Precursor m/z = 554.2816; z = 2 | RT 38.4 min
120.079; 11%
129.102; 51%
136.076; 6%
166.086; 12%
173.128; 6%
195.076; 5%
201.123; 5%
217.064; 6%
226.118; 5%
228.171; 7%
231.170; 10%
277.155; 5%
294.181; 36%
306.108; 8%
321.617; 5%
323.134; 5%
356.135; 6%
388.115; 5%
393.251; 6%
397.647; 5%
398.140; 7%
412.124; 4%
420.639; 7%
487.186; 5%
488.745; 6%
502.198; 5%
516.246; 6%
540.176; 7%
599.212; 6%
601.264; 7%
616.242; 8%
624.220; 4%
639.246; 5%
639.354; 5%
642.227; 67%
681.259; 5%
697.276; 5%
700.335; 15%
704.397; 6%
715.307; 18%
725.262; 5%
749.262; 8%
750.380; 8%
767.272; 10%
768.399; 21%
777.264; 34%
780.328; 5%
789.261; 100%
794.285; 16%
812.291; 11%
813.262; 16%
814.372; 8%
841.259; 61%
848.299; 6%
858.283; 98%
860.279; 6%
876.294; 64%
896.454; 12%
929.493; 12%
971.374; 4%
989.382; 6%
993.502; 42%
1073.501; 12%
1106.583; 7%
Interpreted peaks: 166.09 [y1 +F] | 294.18 [y2 +K] | 393.25 [y3 +V] | 639.35 [y5 +M[Oxidation]V] | 768.40 [y6 +E] | 896.45 [y7 +Q] | 993.50 [y8 +P] | 616.24 [b5] | 715.31 [b6 +V] | 814.37 [b7 +V] | 277.16 [y2-NH3] | 704.40 [y6-CH4SO] | 750.38 [y6-H2O] | 488.75 [y8-NH3²⁺] | 195.08 [b2-NH3] | 323.13 [b3-NH3] | 599.21 [b5-NH3] | 502.20 [int(PQEM[Oxidation])] | 601.26 [int(PQEM[Oxidation]V)] | 700.34 [int(PQEM[Oxidation]VV)] | 120.08 [immonium F]
Peptide: NPQEM[Oxidation]VVKF
Assignment confidence: 99%
Also possible: none
PTMs: oxidation on M5; Mass error: +5.1 ppm; Matched intensity: 25%; Protein's organism: Homo sapiens; Observed mass: 1106.549 Da; Order taken from the database: none

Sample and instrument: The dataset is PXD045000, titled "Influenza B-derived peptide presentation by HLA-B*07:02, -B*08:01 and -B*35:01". The sample under study is from Homo sapiens. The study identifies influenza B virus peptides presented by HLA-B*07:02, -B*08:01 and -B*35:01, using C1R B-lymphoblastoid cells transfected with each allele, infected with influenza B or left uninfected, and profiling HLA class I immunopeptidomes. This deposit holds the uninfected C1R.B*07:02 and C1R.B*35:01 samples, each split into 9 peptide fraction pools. Recorded for this sample: strain: C1R.B*35:01; material: B-lymphoblastoid cells; genotype: transfected with HLA-B*35:01; treatment: uninfected; extract: HLA class I peptides immunopurified with W6/32 antibody; fraction: pool 1. Data were acquired on peptides that had not been treated with a protease. Spectrometer: Q Exactive.